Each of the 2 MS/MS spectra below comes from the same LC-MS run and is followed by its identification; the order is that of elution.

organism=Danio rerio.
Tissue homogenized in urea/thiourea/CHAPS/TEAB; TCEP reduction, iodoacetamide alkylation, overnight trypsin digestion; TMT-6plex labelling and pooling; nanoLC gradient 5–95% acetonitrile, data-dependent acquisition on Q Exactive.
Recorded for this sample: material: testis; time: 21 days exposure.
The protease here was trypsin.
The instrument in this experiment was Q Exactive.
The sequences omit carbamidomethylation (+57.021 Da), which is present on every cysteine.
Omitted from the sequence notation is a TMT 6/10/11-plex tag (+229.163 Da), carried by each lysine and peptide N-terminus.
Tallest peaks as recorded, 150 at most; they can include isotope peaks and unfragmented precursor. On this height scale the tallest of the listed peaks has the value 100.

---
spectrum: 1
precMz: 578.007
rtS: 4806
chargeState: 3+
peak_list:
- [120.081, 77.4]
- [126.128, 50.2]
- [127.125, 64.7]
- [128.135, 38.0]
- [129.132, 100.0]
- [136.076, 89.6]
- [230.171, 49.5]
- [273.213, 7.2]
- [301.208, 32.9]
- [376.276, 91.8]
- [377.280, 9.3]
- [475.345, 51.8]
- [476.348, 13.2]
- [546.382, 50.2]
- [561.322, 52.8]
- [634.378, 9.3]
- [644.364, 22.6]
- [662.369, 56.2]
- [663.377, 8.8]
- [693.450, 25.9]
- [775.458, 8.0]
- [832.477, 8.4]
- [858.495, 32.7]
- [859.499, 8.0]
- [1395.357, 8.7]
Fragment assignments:
120.081: immonium F
126.128: reporter ion
127.125: reporter ion
128.135: reporter ion
129.132: reporter ion
136.076: immonium Y
230.171: tag ion
273.213: a1
301.208: b1
376.276: y1
377.280: y1 isotope
475.345: y2
476.348: y2 isotope
546.382: y3
561.322: b3
634.378: a4
644.364: b4-H2O
662.369: b4
663.377: b4 isotope
693.450: y4
775.458: b5
858.495: b6-H2O
859.499: b6-H2O isotope
Proposed sequence: APYTLTYFAVK
Certainty: very high
Other possibilities: none found

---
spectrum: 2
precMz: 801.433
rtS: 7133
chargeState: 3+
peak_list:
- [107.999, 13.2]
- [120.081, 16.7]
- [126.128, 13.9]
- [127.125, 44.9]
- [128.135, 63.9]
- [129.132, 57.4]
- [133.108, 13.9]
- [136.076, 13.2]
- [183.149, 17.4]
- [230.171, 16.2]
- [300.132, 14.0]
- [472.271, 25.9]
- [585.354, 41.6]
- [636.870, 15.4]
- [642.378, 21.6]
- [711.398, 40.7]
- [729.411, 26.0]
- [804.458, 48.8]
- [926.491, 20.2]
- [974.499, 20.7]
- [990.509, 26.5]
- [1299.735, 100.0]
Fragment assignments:
126.128: reporter ion
127.125: reporter ion
128.135: reporter ion
129.132: reporter ion
230.171: tag ion
472.271: b3
585.354: b4
642.378: b5
711.398: b6-H2O
729.411: b6
804.458: y7
926.491: b8-CH4SO
990.509: y9
1299.735: y12
Proposed sequence: QGGLGSM[Oxidation]NIPLVADLTQSISR
Certainty: high
Other possibilities: none found